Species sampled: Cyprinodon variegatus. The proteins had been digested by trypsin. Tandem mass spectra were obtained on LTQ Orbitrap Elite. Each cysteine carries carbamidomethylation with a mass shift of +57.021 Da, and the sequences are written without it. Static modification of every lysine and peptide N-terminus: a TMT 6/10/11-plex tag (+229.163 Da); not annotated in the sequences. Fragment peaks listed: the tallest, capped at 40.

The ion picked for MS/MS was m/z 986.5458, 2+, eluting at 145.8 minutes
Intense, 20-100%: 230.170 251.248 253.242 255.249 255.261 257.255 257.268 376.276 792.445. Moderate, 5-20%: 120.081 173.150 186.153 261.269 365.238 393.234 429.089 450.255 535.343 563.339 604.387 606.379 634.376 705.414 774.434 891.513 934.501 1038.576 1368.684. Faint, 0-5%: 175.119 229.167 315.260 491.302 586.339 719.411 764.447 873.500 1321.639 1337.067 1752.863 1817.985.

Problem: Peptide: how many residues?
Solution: Number of residues: 14.

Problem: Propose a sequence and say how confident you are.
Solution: YGLAASVFTNDIDK
Match confidence: 99%

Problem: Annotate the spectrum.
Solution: F immonium at 120.081, whole tag at 230.170, a1+ at 365.238, y1+ at 376.276, b1+ at 393.234, b2+ at 450.255, y2+ at 491.302, a3+ at 535.343, b3+ at 563.339, y3+ at 604.387, a4+ at 606.379, b4+ at 634.376, b5+ at 705.414, y4+ at 719.411, a6+ at 764.447, b6-H2O+ at 774.434, b6+ at 792.445, b7-H2O+ at 873.500, b7+ at 891.513, y6+ at 934.501, b8+ at 1038.576

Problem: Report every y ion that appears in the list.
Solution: y1, y2, y3, y4 and y6.

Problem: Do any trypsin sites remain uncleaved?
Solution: It has none.

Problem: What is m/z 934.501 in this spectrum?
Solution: Identity of m/z 934.501: y6+ - the last 6 residues (TNDIDK), charge 1+.